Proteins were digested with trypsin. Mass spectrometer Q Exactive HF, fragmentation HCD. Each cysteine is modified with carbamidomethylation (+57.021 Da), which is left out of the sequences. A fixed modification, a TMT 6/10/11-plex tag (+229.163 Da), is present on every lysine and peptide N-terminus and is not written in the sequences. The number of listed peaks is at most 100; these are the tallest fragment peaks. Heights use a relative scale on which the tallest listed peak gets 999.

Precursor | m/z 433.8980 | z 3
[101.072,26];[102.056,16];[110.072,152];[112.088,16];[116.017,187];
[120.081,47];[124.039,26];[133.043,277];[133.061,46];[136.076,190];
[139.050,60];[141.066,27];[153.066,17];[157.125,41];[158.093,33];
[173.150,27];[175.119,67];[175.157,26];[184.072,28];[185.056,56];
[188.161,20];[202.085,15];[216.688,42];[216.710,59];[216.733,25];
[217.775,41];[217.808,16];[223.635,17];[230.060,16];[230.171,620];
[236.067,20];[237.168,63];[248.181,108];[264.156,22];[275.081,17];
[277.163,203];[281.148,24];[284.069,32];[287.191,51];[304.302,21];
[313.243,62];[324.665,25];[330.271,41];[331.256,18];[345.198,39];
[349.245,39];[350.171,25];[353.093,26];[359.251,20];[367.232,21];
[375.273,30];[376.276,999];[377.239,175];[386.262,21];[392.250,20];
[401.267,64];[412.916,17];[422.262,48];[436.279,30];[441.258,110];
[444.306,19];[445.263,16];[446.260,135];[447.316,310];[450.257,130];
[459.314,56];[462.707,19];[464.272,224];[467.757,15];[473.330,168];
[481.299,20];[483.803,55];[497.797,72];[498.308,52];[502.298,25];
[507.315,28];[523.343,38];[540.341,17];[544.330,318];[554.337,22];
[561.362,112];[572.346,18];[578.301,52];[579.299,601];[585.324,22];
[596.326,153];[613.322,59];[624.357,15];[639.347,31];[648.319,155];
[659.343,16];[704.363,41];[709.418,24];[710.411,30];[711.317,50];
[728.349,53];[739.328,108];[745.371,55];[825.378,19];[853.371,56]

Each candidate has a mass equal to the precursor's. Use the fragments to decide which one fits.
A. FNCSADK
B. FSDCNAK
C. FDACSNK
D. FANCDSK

Answer: B
Matched b and y fragment ions: 2 for A, 8 for B, 2 for C and 2 for D.

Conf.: 99%
Assigned peaks: imm. F 120.081, imm. C(cam) 133.043, tag ion 230.171, int(CN) 275.081, a1 349.245, y1-NH3 359.251, y1 376.276, b1 377.239, a2 436.279, b2-H2O 446.260, y2 447.316, b2 464.272, y3-NH3 544.330, y3 561.362, b3 579.299, y4-NH3 704.363, b4 739.328, a5 825.378, b5 853.371